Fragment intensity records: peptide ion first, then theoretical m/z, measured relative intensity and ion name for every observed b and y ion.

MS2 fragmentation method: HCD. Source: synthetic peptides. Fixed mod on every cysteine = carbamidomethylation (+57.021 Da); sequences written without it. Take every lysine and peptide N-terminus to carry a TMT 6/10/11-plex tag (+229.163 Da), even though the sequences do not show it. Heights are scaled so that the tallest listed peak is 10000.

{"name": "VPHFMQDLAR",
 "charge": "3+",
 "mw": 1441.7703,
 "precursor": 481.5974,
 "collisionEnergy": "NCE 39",
 "moz": [175.119, 246.156, 282.179, 329.239, 355.713, 359.240, 421.233, 426.291, 474.267, 509.250, 542.776, 563.350, 602.326, 733.366, 880.435],
 "intensity": [2400, 500, 6802, 10000, 1200, 2900, 200, 2600, 900, 100, 400, 2300, 1400, 1801, 1100],
 "ion": ["y1", "y2", "b3²⁺", "b1", "b4²⁺", "y3", "b5²⁺", "b2", "y4", "y8²⁺", "b7²⁺", "b3", "y5", "y6", "y7"]}

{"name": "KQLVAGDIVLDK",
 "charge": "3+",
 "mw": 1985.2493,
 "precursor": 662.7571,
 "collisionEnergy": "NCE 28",
 "moz": [294.218, 358.247, 376.276, 414.789, 464.323, 491.303, 499.842, 528.352, 585.866, 604.387, 642.408, 691.942, 703.455, 748.484, 805.998, 816.539, 931.566, 988.588, 1059.625, 1158.693],
 "intensity": [217, 435, 3044, 2174, 3696, 2391, 2610, 870, 10000, 4565, 7607, 6958, 3044, 1740, 2391, 1522, 217, 652, 1087, 217],
 "ion": ["b1²⁺", "b2²⁺", "y1", "b3²⁺", "b4²⁺", "y2", "b5²⁺", "b6²⁺", "b7²⁺", "y3", "b8²⁺", "b9²⁺", "y4", "b10²⁺", "b11²⁺", "y5", "y6", "y7", "y8", "y9"]}

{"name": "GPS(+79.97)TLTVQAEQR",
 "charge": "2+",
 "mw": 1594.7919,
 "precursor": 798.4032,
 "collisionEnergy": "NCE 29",
 "moz": [175.119, 287.192, 303.178, 384.244, 432.220, 503.257, 551.243, 631.316, 730.384, 765.375, 831.432, 944.516, 1045.564, 1093.549, 1293.629, 1421.688],
 "intensity": [4099, 6299, 10000, 400, 700, 1300, 400, 1801, 1500, 1100, 2400, 1300, 3501, 400, 800, 500],
 "ion": ["y1", "b1", "y2", "b2", "y3", "y4", "b3", "y5", "y6", "b5", "y7", "y8", "y9", "b8", "b10", "b11"]}

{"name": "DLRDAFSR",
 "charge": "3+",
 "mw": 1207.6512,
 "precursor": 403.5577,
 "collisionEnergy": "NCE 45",
 "moz": [175.119, 262.151, 307.695, 345.197, 365.208, 376.196, 400.727, 409.219, 432.738, 458.281, 480.257, 595.283],
 "intensity": [5200, 2000, 800, 10000, 2500, 200, 200, 1400, 800, 1400, 3501, 2100],
 "ion": ["y1", "y2", "b3²⁺", "b1", "b4²⁺", "y6²⁺", "b5²⁺", "y3", "y7²⁺", "b2", "y4", "y5"]}

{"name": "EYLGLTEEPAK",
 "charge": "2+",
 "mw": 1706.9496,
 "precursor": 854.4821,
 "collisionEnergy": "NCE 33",
 "moz": [359.213, 376.276, 447.313, 522.276, 544.366, 635.360, 673.408, 692.382, 802.451, 805.466, 903.498, 906.513, 1016.583, 1035.556, 1073.604, 1164.599, 1186.688, 1261.651, 1332.688, 1349.751],
 "intensity": [4600, 3401, 400, 4800, 10000, 3501, 2000, 2700, 1400, 2400, 2300, 1200, 600, 1300, 2400, 2300, 900, 100, 200, 700],
 "ion": ["b1", "y1", "y2", "b2", "y3", "b3", "y4", "b4", "y5", "b5", "y6", "b6", "y7", "b7", "y8", "b8", "y9", "b9", "b10", "y10"]}